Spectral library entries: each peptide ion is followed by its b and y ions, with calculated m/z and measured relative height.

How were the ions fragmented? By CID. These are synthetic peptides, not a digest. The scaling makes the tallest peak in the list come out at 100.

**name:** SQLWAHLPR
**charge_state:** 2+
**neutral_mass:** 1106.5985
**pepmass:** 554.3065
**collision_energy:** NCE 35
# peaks
175.119 [5] y1 | 216.098 [38] b2
261.661 [2] y4++ | 272.172 [42] y2
297.180 [2] y5++ | 329.182 [26] b3
385.256 [38] y3 | 390.219 [10] y6++
418.724 [1] b7++ | 446.761 [62] y7++
510.791 [6] y8++ | 515.261 [13] b4
522.315 [62] y4 | 586.298 [13] b5
593.352 [82] y5 | 723.357 [24] b6
779.431 [100] y6 | 836.441 [49] b7
892.515 [55] y7 | 933.494 [2] b8

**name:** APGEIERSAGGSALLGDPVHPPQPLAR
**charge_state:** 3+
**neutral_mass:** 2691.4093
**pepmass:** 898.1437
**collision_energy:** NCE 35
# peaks
341.206 [2] y6++ | 389.732 [13] y7++
456.293 [6] y4 | 458.262 [11] y8++
484.743 [1] b10++ | 513.254 [3] b11++
556.770 [31] b12++ | 584.352 [2] y5
592.289 [3] b13++ | 613.836 [2] y11++
642.346 [3] y12++ | 648.831 [4] b14++
681.404 [10] y6 | 698.888 [4] y13++
705.373 [3] b15++ | 753.389 [3] b7
755.430 [3] y14++ | 778.457 [100] y7
791.397 [9] b17++ | 834.465 [5] y16++
839.923 [4] b18++ | 840.421 [1] b8
862.976 [6] y17++ | 889.458 [5] b19++
911.458 [3] b9 | 915.516 [9] y8
927.005 [2] y19++ | 957.987 [54] b20++
968.480 [2] b10 | 970.521 [2] y20++
1006.513 [3] b21++ | 1014.584 [3] y9
1025.501 [4] b11 | 1048.572 [2] y21++
1055.040 [1] b22++ | 1111.637 [12] y10
1112.533 [11] b12 | 1119.069 [3] b23++
1167.595 [3] b24++ | 1169.635 [2] y23++
1183.570 [3] b13 | 1224.138 [3] b25++
1226.664 [3] y11 | 1234.156 [2] y24++
1259.656 [6] b26++ | 1262.667 [1] y25++
1283.686 [6] y12 | 1296.654 [4] b14
1396.770 [2] y13 | 1409.738 [3] b15
1466.760 [2] b16 | 1581.787 [29] b17
1777.908 [7] b19 | 1914.967 [3] b20

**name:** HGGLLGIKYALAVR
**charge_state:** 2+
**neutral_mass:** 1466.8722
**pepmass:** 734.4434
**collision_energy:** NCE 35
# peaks
252.109 [6] b3 | 274.187 [3] y2
345.224 [5] y3 | 365.193 [29] b4
410.756 [4] y7++ | 458.309 [9] y4
467.298 [2] y8++ | 470.274 [7] b9++
478.277 [31] b5 | 495.808 [5] y9++
505.793 [3] b10++ | 529.346 [14] y5
535.299 [17] b6 | 552.350 [9] y10++
562.335 [3] b11++ | 597.853 [1] b12++
608.892 [8] y11++ | 637.403 [47] y12++
647.388 [9] b13++ | 648.383 [42] b7
665.914 [78] y13++ | 692.409 [47] y6
776.478 [14] b8 | 820.504 [57] y7
933.588 [20] y8 | 939.541 [6] b9
990.609 [100] y9 | 1010.578 [7] b10
1103.693 [53] y10 | 1123.662 [6] b11
1194.699 [5] b12 | 1216.778 [6] y11
1273.799 [17] y12 | 1293.768 [11] b13
1330.821 [10] y13

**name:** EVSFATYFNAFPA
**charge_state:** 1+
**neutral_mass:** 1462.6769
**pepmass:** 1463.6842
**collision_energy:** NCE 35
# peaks
534.256 [2] b5 | 666.325 [1] y6
798.367 [3] b7 | 829.388 [2] y7
930.436 [3] y8 | 945.435 [5] b8
1001.473 [2] y9 | 1059.478 [14] b9
1130.515 [26] b10 | 1148.541 [2] y10
1235.573 [1] y11 | 1277.584 [100] b11
1374.636 [2] b12

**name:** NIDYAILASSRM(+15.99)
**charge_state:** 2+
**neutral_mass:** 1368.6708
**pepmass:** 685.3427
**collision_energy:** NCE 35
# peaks
228.134 [7] b2 | 322.154 [13] y2
340.673 [3] y6++ | 343.161 [9] b3
397.215 [2] y7++ | 409.186 [40] y3
432.734 [6] y8++ | 496.218 [100] y4
506.225 [7] b4 | 514.266 [2] y9++
567.255 [92] y5 | 571.779 [7] y10++
577.262 [30] b5 | 602.820 [7] b11++
628.321 [10] y11++ | 680.340 [2] y6
690.346 [8] b6 | 793.424 [37] y7
803.430 [50] b7 | 864.461 [29] y8
874.467 [84] b8 | 961.499 [33] b9
1027.524 [13] y9 | 1048.531 [4] b10
1142.551 [35] y10 | 1204.632 [92] b11

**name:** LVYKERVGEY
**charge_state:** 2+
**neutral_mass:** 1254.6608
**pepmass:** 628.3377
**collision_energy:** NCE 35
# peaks
213.160 [6] b2 | 311.124 [1] y2
312.161 [3] y5++ | 368.145 [2] y3
376.223 [3] b3 | 395.235 [5] b6++
440.730 [12] y7++ | 444.769 [2] b7++
467.214 [4] y4 | 473.279 [4] b8++
504.318 [3] b4 | 522.261 [100] y8++
537.801 [24] b9++ | 571.796 [22] y9++
623.315 [5] y5 | 633.361 [2] b5
752.357 [38] y6 | 789.462 [7] b6
880.452 [22] y7 | 888.530 [6] b7
945.552 [2] b8 | 1043.516 [38] y8
1074.594 [2] b9

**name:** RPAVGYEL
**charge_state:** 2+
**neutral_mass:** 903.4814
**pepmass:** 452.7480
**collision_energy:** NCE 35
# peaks
132.102 [8] y1 | 254.161 [9] b2
261.145 [10] y2 | 322.679 [14] b6++
325.198 [5] b3 | 387.201 [100] b7++
424.267 [33] b4 | 481.288 [16] b5
580.298 [3] y5 | 644.352 [48] b6
651.335 [4] y6 | 773.394 [93] b7

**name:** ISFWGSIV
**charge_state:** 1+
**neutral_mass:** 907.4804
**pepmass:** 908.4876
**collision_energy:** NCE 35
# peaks
534.271 [9] b4 | 561.303 [16] y5
591.293 [9] b5 | 678.325 [26] b6
708.372 [16] y6 | 791.409 [100] b7
795.404 [3] y7

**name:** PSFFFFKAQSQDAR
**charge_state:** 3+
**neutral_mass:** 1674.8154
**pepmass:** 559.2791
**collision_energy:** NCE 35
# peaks
175.119 [2] y1 | 185.092 [7] b2
246.156 [33] y2 | 332.160 [4] b3
361.183 [2] y3 | 451.234 [7] b7++
452.236 [6] y8++ | 479.229 [6] b4
486.753 [2] b8++ | 489.242 [2] y4
525.770 [14] y9++ | 550.782 [10] b9++
576.274 [9] y5 | 594.298 [2] b10++
599.304 [30] y10++ | 626.297 [4] b5
658.327 [4] b11++ | 672.838 [24] y11++
704.332 [4] y6 | 715.841 [65] b12++
746.373 [100] y12++ | 751.359 [1] b13++
773.366 [6] b6 | 775.369 [11] y7
789.889 [45] y13++ | 901.461 [2] b7
903.464 [2] y8 | 972.498 [1] b8
1100.556 [3] b9

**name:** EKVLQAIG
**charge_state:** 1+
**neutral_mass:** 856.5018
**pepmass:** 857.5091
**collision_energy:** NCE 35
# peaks
258.145 [1] b2 | 357.213 [1] b3
388.219 [3] y4 | 470.297 [6] b4
501.303 [5] y5 | 598.356 [10] b5
600.372 [1] y6 | 669.393 [27] b6
728.466 [3] y7 | 782.477 [100] b7

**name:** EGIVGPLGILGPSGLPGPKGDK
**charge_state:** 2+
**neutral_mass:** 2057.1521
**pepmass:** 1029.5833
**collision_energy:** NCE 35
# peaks
319.161 [2] y3 | 399.224 [1] b4
526.790 [1] y11++ | 544.309 [5] y5
553.298 [2] b6 | 555.301 [2] y12++
601.330 [4] y6 | 611.843 [1] y13++
666.382 [4] b7 | 668.385 [1] y14++
696.896 [3] y15++ | 698.383 [78] y7
723.404 [5] b8 | 753.438 [2] y16++
801.964 [27] y17++ | 811.467 [5] y8
830.475 [60] y18++ | 836.488 [18] b9
868.489 [7] y9 | 870.506 [3] b19++
880.009 [36] y19++ | 899.017 [3] b20++
936.551 [6] y20++ | 949.572 [20] b10
955.521 [4] y10 | 956.531 [8] b21++
965.062 [18] y21++ | 1006.593 [19] b11
1052.573 [39] y11 | 1109.595 [100] y12
1190.678 [3] b13 | 1222.679 [67] y13
1247.699 [4] b14 | 1335.763 [13] y14
1360.783 [38] b15 | 1392.785 [36] y15
1457.836 [2] b16 | 1505.869 [3] y16
1514.858 [3] b17 | 1602.921 [17] y17
1659.943 [20] y18 | 1740.005 [3] b19
1759.011 [3] y19 | 1912.054 [1] b21

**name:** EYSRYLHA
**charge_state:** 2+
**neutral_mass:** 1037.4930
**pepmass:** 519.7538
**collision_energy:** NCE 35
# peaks
227.114 [14] y2 | 340.198 [1] y3
373.701 [2] y6++ | 455.233 [9] y7++
475.230 [100] b7++ | 503.261 [3] y4
699.310 [4] b5 | 746.394 [7] y6
812.394 [42] b6